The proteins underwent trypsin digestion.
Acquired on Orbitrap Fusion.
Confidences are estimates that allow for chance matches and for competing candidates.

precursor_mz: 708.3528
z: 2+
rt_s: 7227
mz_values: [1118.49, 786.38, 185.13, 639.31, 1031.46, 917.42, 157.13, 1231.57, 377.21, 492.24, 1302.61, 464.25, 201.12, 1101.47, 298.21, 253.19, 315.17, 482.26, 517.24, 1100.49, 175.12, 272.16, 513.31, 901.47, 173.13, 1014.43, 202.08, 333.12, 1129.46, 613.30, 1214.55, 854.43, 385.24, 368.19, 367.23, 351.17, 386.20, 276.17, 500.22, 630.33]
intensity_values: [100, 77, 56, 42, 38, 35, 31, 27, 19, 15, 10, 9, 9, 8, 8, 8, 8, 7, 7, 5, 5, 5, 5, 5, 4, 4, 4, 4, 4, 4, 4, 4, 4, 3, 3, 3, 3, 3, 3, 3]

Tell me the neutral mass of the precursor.
In daltons, 1414.691, from (m/z − 1.00728) × 2.

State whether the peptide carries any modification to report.
No, none.

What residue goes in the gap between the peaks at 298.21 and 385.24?
The interval measures 87.03 and matches serine (S), residue mass 87.03.

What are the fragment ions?
- 157.13: a2
- 173.13: IS-CO internal
- 175.12: y1
- 185.13: b2
- 201.12: IS internal
- 202.08: SN internal
- 272.16: AIS internal
- 276.17: y2
- 298.21: b3
- 315.17: ISN internal
- 333.12: SNM internal
- 367.23: b4-H2O
- 377.21: y3
- 385.24: b4
- 386.20: AISN internal
- 482.26: b5-NH3
- 492.24: y4
- 613.30: b6-NH3
- 630.33: b6
- 639.31: y5
- 786.38: y6
- 917.42: y7
- 1014.43: y8-NH3
- 1031.46: y8
- 1100.49: y9-H2O
- 1101.47: y9-NH3
- 1118.49: y9
- 1214.55: y10-NH3
- 1231.57: y10
- 1302.61: y11

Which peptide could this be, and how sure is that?
IAISNMFFDTTR (99%)

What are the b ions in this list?
b2, b3, b4 and b6.